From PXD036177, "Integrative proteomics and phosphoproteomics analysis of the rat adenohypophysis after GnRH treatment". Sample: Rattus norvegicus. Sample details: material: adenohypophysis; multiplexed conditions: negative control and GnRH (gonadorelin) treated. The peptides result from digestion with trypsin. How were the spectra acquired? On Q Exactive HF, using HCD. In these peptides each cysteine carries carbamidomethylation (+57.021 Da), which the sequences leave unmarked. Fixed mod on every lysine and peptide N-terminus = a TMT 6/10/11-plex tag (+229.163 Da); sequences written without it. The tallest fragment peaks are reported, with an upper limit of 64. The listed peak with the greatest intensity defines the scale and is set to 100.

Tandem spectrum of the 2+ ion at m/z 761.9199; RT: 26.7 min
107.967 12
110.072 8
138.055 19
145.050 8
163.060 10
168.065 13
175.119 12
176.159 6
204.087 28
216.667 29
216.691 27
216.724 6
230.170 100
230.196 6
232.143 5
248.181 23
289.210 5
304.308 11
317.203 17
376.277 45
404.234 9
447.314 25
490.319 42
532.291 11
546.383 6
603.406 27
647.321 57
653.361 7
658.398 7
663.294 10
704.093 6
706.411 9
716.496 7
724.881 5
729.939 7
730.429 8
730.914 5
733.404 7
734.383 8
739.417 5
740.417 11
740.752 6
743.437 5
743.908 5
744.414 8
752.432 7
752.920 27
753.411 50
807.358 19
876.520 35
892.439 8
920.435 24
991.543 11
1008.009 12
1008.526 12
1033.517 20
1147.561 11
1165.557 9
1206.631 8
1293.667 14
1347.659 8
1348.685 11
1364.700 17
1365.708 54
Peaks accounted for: tag ion at 230.170; a1 at 289.210; b1 at 317.203; y1 at 376.277; b2 at 404.234; y2 at 490.319; b3 at 532.291; y3 at 603.406; b4 at 647.321; y4 at 716.496; precursor-18(2+) at 752.920; precursor-17(2+) at 753.411; b5 at 807.358; y5 at 876.520; a6 at 892.439; b6 at 920.435; y6 at 991.543; b7 at 1033.517; b8 at 1147.561; y8 at 1206.631
Top hit: SSQDCIINK (high)
Chemical formula: C58[13C]8H113N15[15N]2O21S; Calculated monoisotopic mass: 1521.8227 Da; Mass error: +1.7 ppm; Bonds covered: 8 of 8; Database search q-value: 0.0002; Observed mass: 1521.825 Da; Stretches of unproven order: none